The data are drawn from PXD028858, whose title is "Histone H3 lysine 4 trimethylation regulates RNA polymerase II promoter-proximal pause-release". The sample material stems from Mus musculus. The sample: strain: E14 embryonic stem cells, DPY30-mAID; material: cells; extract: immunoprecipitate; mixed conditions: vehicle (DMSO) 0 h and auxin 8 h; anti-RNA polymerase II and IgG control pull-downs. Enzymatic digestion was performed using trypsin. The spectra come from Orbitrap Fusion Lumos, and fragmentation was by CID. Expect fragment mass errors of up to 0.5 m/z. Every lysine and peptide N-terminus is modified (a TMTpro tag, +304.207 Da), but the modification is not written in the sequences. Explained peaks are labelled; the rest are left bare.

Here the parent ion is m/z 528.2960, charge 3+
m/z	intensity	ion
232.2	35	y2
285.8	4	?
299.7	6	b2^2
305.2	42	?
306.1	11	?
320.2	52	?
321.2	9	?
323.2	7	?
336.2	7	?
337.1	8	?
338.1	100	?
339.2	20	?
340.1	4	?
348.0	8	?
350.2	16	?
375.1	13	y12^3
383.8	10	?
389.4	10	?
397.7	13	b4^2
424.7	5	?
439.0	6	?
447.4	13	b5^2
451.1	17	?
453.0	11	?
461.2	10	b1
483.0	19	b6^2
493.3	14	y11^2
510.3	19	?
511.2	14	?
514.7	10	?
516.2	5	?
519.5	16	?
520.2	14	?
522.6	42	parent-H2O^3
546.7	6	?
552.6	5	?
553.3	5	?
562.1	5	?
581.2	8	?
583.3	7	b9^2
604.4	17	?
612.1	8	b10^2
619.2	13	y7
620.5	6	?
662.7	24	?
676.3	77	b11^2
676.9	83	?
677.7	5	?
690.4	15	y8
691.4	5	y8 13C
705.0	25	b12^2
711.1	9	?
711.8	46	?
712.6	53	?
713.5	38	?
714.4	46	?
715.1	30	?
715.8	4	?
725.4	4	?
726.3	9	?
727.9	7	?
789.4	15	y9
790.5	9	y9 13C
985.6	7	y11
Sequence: RHPVVAGGSGEGR (0.99)
PTMs: only the fixed ones; Molecular formula: C60[13C]7H112N22[15N]2O20; Cleavages seen: 9 of 12; Protein: La-related protein 1 (Larp1, Q6ZQ58); Residues: 1015-1027; Protein's organism: Mus musculus; Measured neutral mass: 1581.866 Da